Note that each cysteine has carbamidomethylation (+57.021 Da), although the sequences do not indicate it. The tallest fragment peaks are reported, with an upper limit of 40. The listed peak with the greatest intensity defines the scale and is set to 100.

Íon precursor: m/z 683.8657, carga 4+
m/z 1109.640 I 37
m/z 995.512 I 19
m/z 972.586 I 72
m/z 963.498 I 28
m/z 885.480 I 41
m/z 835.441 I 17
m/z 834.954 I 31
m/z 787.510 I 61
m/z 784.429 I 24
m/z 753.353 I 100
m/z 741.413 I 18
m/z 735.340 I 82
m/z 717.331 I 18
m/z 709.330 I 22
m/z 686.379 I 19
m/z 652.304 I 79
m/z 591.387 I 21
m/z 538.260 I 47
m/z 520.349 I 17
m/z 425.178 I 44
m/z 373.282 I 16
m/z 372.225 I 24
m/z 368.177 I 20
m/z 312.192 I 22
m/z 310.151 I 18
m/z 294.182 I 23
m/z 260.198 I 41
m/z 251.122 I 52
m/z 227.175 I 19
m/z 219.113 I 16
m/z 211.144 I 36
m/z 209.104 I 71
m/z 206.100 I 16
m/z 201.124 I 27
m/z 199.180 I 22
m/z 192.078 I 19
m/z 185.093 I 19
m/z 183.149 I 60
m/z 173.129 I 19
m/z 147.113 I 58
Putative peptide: AHTDINTPLTTSSGNLHGQPVAFLLK
Probability: 99%
PTMs: none
Formula: C121H194N34O38
Calculated mass: 2731.4293 Da
Error: +1.6 ppm
Share of listed intensity explained: 79%
Backbone bonds with an ion: 17 of 25
From protein: Arginase-1 (Arg1, P07824)
Species: Rattus norvegicus
Order not fixed by the main ion series: A1-H2, P8-L9, S12-L16, G18-Q19, P20-V21
Interpreted peaks:
  147.113 y1+
  183.149 int. PL-CO
  199.180 int. LL-CO
  209.104 b2+
  211.144 int. PL
  219.113 int. AF
  227.175 int. LL
  260.198 y2+
  294.182 int. TPL-H2O
  310.151 b3+
  312.192 int. TPL
  368.177 b7-H2O++
  373.282 y3+
  425.178 b4+
  520.349 y4+
  538.260 b5+
  591.387 y5+
  652.304 b6+
  735.340 b7-H2O+
  753.353 b7+
  784.429 y15++
  787.510 y7+
  834.954 y16++
  885.480 y17++
  963.498 b9+
  972.586 y9+
  1109.640 y10+

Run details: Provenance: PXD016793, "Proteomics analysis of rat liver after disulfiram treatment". Derived from Rattus norvegicus. Proteolysis: trypsin. Spectra were recorded on Q Exactive using HCD fragmentation.